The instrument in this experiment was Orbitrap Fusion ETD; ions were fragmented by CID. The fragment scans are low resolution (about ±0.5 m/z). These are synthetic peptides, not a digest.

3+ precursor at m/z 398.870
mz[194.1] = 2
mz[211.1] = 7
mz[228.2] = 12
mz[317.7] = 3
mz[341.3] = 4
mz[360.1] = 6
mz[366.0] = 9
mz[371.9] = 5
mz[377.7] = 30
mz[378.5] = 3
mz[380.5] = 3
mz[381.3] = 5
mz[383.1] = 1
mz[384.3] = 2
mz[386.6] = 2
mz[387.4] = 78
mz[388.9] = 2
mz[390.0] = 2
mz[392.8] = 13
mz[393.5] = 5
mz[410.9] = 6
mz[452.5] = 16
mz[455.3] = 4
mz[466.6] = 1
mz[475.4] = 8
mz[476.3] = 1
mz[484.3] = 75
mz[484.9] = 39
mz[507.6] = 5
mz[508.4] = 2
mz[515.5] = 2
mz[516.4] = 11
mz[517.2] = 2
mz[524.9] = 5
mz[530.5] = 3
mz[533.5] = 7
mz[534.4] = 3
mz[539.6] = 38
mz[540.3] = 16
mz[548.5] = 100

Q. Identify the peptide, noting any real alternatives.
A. VQM[+15.9949]TWTREK, 99%

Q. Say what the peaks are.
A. 211.1 (b2-NH3), 228.2 (b2), 366.0 (y8^3), 410.9 (y6^2), 475.4 (y7-H2O^2), 484.3 (y7^2), 524.9 (b8^2), 548.5 (y8^2)

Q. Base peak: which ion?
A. Peak at m/z 548.5, assigned y8^2: the last 8 residues (QMTWTREK), charge 2+.

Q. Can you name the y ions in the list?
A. y6, y7 and y8.